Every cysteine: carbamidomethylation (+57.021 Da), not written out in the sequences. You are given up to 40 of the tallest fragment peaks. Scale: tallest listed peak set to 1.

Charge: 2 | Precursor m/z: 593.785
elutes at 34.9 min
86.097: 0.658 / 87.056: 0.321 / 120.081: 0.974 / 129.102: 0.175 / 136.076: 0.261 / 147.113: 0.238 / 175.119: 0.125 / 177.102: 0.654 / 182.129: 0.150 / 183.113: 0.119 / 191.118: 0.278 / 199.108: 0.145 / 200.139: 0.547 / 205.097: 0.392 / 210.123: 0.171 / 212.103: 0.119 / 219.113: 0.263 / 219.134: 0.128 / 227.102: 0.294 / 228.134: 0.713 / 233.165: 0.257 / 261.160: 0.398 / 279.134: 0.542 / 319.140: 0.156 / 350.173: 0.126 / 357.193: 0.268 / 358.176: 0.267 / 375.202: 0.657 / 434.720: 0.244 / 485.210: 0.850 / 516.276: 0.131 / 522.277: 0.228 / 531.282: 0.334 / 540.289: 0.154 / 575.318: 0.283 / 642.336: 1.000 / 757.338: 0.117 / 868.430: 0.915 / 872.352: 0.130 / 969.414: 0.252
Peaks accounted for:
175.119,y1 +R
642.336,y5
868.430,y7 +PE
434.720,y7(2+)
205.097,b2 +GF
319.140,b3 +N
177.102,a2
87.056,imm(N)
120.081,imm(F)
Call: GFNPEPSPWR (very likely)
PTMs: none; Calculated monoisotopic mass: 1185.5567 Da; Backbone bonds with an ion: 4 of 9; Organism: Psylliodes chrysocephalus

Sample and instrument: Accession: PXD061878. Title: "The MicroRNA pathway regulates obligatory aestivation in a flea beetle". The sample under study is from Psylliodes chrysocephalus. Sample conditions: material: whole body, adult females (pool of 4). Protein digestion was performed with trypsin. MS2 spectra: HCD, acquired on Q Exactive.